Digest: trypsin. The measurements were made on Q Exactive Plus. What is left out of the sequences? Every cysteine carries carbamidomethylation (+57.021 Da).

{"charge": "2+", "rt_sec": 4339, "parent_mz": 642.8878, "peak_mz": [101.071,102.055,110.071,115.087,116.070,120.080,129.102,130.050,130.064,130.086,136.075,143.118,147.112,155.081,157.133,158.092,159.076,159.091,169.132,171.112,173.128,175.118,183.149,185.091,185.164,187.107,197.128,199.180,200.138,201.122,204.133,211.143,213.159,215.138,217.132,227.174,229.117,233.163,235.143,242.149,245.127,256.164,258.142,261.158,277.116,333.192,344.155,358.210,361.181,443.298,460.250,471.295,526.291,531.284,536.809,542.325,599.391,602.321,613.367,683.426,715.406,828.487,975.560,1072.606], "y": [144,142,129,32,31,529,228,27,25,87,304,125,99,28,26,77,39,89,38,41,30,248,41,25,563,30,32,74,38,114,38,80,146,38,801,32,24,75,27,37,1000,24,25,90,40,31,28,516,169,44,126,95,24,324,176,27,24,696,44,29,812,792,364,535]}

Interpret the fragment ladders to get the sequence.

The neutral mass of the precursor (m/z 642.8878, 2+) is 1283.761 Da.

From a start of water plus a proton (19.018), the y ions read from the C-terminal end:
y1 175.118: +156.100 = R
y? 361.181: +186.063 = a gap consistent with W, or A + D, or E + G
y? 460.250: +99.069 = V
y? 531.284: +71.034 = A
y? 602.321: +71.037 = A
y? 715.406: +113.085 = L/I
y? 828.487: +113.081 = L/I
y? 975.560: +147.073 = F
y? 1072.606: +97.046 = P
Gap from the last y ion to MH+: 212.16 = a gap consistent with L/I + V

That gives [gap 212.16]PFLLAAV[gap 186.063]R; these steps do not settle the rest. L is written for L/I.

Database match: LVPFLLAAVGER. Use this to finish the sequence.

212.16: LV, 212.152 by calculation
186.063: GE, 186.064 by calculation
Peptide mass: 1283.760 Da (calculated).

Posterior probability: 0.99
Assignments: 245.127 int(PF), 715.406 y7, 217.132 int(PF-CO), 828.487 y8, 602.321 y6, 185.164 a2, 1072.606 y10, 120.080 Imm-F, 358.210 y7 2+, 975.560 y9, 531.284 y5, 175.118 y1, 536.809 y10 2+, 361.181 y3, 213.159 b2, 102.055 Imm-E, 460.250 y4, 143.118 int(AV-CO), 471.295 int(PFLL), 261.158 int(FL), 158.092 y1-NH3, 233.163 int(FL-CO), 199.180 int(LL-CO), 613.367 int(PFLLAA), 171.112 int(AV), 169.132 int(VP-CO), 242.149 int(AAV), 227.174 int(LL), 197.128 int(VP), 344.155 y3-NH3, 256.164 int(LAA)